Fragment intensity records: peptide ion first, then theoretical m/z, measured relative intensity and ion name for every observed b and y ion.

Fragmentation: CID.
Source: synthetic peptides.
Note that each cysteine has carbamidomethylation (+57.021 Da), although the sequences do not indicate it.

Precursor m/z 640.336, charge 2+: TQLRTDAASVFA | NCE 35
> (237.123, 330) = y2
> (336.192, 30) = y3
> (423.224, 70) = y4
> (429.227, 20) = b8^2
> (469.241, 30) = y9^2
> (472.743, 50) = b9^2
> (494.261, 30) = y5
> (499.299, 60) = b4
> (522.278, 370) = b10^2
> (525.783, 10) = y10^2
> (565.298, 20) = y6
> (595.812, 749) = b11^2
> (600.346, 20) = b5
> (715.373, 40) = b6
> (786.410, 70) = b7
> (857.448, 260) = b8
> (944.480, 140) = b9
> (1043.548, 999) = b10

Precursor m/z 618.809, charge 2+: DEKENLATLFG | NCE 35
> (223.108, 230) = y2
> (245.077, 20) = b2
> (336.192, 70) = y3
> (373.172, 30) = b3
> (437.239, 160) = y4
> (451.217, 20) = b8^2
> (502.214, 30) = b4
> (508.277, 390) = y5
> (561.295, 30) = y10^2
> (581.293, 999) = b10^2
> (729.341, 220) = b6
> (735.404, 20) = y7
> (800.378, 310) = b7
> (864.446, 20) = y8
> (901.426, 180) = b8
> (992.541, 40) = y9
> (1014.510, 609) = b9

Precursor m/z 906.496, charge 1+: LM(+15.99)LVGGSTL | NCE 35
> (261.127, 71) = b2
> (374.211, 373) = b3
> (434.225, 111) = y5
> (473.279, 838) = b4
> (530.301, 232) = b5
> (533.293, 454) = y6
> (587.322, 535) = b6
> (646.377, 999) = y7
> (674.354, 686) = b7
> (775.402, 737) = b8
> (793.412, 111) = y8

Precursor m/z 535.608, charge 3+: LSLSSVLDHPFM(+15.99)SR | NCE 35
> (201.123, 80) = b2
> (327.157, 10) = y5^2
> (395.687, 10) = y6^2
> (401.239, 20) = b4
> (453.200, 40) = y7^2
> (509.742, 80) = y8^2
> (559.277, 80) = y9^2
> (602.793, 130) = y10^2
> (646.309, 330) = y11^2
> (653.308, 10) = y5
> (702.851, 999) = y12^2
> (746.367, 360) = y13^2

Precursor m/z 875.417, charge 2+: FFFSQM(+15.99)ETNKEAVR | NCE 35
> (295.144, 166) = b2
> (345.224, 500) = y3
> (474.267, 333) = y4
> (602.362, 500) = y5
> (654.814, 500) = y11^2
> (716.405, 333) = y6
> (728.348, 833) = y12^2
> (801.883, 333) = y13^2
> (817.453, 999) = y7
> (946.495, 666) = y8
> (1093.531, 500) = y9
> (1221.589, 333) = y10
> (1308.621, 333) = y11
> (1405.609, 333) = b11
> (1575.715, 166) = b13

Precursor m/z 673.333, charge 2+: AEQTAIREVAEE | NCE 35
> (201.087, 60) = b2
> (277.103, 100) = y2
> (329.146, 70) = b3
> (348.140, 190) = y3
> (385.711, 10) = b7^2
> (430.193, 30) = b4
> (447.209, 20) = y4
> (499.767, 90) = b9^2
> (501.230, 150) = b5
> (535.285, 180) = b10^2
> (573.293, 140) = y10^2
> (576.251, 60) = y5
> (599.807, 999) = b11^2
> (614.314, 180) = b6
> (732.352, 240) = y6
> (770.416, 130) = b7
> (845.436, 260) = y7
> (899.458, 90) = b8
> (916.473, 60) = y8
> (998.527, 819) = b9
> (1017.521, 60) = y9
> (1069.564, 470) = b10
> (1198.606, 100) = b11

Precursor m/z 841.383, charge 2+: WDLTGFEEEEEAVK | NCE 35
> (246.181, 10) = y2
> (302.114, 170) = b2
> (317.218, 60) = y3
> (415.198, 100) = b3
> (446.261, 70) = y4
> (481.719, 40) = y8^2
> (516.245, 120) = b4
> (555.253, 30) = y9^2
> (573.267, 50) = b5
> (575.304, 100) = y5
> (634.288, 30) = y11^2
> (690.830, 360) = y12^2
> (704.346, 190) = y6
> (720.335, 150) = b6
> (833.389, 230) = y7
> (849.378, 30) = b7
> (962.431, 619) = y8
> (978.420, 50) = b8
> (1107.463, 40) = b9
> (1109.500, 340) = y9
> (1166.521, 999) = y10
> (1236.505, 50) = b10
> (1267.569, 629) = y11
> (1365.548, 50) = b11
> (1380.653, 250) = y12
> (1436.585, 40) = b12
> (1495.680, 60) = y13
> (1535.654, 120) = b13

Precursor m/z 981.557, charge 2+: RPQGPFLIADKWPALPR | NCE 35
> (527.296, 10) = y9^2
> (553.346, 60) = y5
> (683.362, 10) = b6
> (705.388, 10) = b12^2
> (739.425, 50) = y6
> (790.951, 20) = y14^2
> (796.446, 20) = b7
> (845.975, 60) = b15^2
> (867.520, 999) = y7
> (894.501, 20) = b16^2
> (903.507, 70) = y16^2
> (909.531, 40) = b8
> (1053.584, 20) = y9
> (1095.595, 819) = b10
> (1166.668, 20) = y10
> (1223.690, 30) = b11
> (1279.752, 10) = y11
> (1409.769, 30) = b12
> (1523.873, 10) = y13
> (1580.895, 30) = y14
> (1690.943, 20) = b15
> (1708.953, 20) = y15
> (1806.006, 30) = y16

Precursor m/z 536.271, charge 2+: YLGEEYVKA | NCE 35
> (218.150, 80) = y2
> (277.155, 250) = b2
> (317.218, 20) = y3
> (334.176, 20) = b3
> (454.740, 10) = y8^2
> (463.219, 30) = b4
> (480.282, 30) = y4
> (491.748, 40) = b8^2
> (592.261, 20) = b5
> (609.324, 60) = y5
> (738.367, 30) = y6
> (755.325, 20) = b6
> (795.388, 999) = y7
> (854.393, 200) = b7
> (908.472, 40) = y8

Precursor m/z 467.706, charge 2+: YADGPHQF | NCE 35
> (166.086, 80) = y1
> (235.108, 390) = b2
> (294.145, 40) = y2
> (321.138, 10) = b6^2
> (350.135, 170) = b3
> (350.656, 70) = y6^2
> (385.167, 180) = b7^2
> (386.175, 80) = y7^2
> (407.156, 130) = b4
> (431.204, 80) = y3
> (528.257, 110) = y4
> (585.278, 270) = y5
> (641.268, 70) = b6
> (700.305, 999) = y6
> (769.326, 80) = b7
> (771.342, 130) = y7